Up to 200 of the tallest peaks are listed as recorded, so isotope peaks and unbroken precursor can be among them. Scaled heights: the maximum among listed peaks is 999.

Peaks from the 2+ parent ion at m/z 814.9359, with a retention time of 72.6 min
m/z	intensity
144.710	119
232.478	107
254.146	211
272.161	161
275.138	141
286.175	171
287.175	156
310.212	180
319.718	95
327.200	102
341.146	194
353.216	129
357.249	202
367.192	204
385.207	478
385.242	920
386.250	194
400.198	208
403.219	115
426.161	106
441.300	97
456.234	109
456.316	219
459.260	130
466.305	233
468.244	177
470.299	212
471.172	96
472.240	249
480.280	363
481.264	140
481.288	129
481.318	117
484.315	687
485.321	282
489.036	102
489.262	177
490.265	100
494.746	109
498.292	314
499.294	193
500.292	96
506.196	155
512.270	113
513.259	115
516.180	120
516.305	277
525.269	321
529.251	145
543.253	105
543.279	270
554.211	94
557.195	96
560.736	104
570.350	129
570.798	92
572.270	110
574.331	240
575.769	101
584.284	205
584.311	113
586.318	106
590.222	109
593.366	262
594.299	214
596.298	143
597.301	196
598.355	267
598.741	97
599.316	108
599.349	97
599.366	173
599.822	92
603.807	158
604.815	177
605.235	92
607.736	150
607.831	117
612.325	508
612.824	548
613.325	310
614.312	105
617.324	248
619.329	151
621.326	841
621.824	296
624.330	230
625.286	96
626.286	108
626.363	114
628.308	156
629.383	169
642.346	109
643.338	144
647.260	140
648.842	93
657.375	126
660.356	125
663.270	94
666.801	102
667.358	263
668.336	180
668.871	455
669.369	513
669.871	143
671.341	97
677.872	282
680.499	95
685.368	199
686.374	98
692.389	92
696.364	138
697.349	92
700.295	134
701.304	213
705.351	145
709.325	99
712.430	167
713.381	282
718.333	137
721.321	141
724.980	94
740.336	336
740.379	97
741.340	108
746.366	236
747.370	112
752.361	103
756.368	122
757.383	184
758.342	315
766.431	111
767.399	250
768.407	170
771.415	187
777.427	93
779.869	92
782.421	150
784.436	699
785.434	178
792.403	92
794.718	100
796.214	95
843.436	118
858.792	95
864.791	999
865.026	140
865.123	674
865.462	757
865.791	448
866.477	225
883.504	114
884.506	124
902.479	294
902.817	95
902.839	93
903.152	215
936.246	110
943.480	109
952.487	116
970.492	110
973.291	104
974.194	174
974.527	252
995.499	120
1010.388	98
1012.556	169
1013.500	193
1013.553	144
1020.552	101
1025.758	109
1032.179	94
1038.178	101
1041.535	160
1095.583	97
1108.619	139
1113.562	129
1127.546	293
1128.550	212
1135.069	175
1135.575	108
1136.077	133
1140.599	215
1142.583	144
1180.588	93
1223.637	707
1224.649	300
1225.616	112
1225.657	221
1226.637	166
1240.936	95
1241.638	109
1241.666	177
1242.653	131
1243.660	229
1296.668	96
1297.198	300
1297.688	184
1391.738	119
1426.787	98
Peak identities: 275.138: y(3) +AAN | 489.262: y(5) +TL | 617.324: y(6) +Q | 746.366: y(7) +Q[Deamidated] | 272.161: b(3) +VTA | 385.242: b(4) +L | 484.315: b(5) +V | 598.355: b(6) +N | 784.436: b(7) +W | 883.504: b(8) +V | 1012.556: b(9) +Q[Deamidated] | 1140.599: b(10) +Q | 1241.666: b(11) +T | 472.240: y(5)-NH3 | 599.316: y(6)-H2O | 1013.500: y(9)-H2O | 1127.546: y(10)-H2O | 1226.637: y(11)-H2O | 254.146: b(3)-H2O | 466.305: b(5)-H2O | 766.431: b(7)-H2O | 767.399: b(7)-NH3 | 866.477: b(8)-NH3 | 995.499: b(9)-NH3 | 1223.637: b(11)-H2O | 357.249: a(4) | 456.316: a(5) | 286.175: int TAL | 327.200: int LVN | 400.198: int VNW | 543.253: int WVQ[Deamidated]Q | 485.321: b(5) isotope | 490.265: y(5) isotope | 747.370: y(7) isotope | 768.407: b(7)-NH3 isotope | 785.434: b(7) isotope | 884.506: b(8) isotope | 1013.553: b(9) isotope | 1128.550: y(10)-H2O isotope | 1224.649: b(11)-H2O isotope | 1225.657: b(11)-H2O 2nd isotope
Candidate: VTALVNWVQ[Deamidated]QTLAAN - 0.98
PTMs: deamidation on Q9
Molecular formula: C73H117N19O23
Error: +0.2 ppm
Intensity explained: 26%
Bonds covered: 10 of 14
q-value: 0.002
Protein match: Chymotrypsinogen A (P00766)
Species: Bos taurus

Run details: The sample analysed here came from Homo sapiens. The sample: strain: FreeStyle 293-F; material: cells; treatment: glucagon (1-29); dose: 1 µM; time: 10 min. Digestion of the proteins employed trypsin.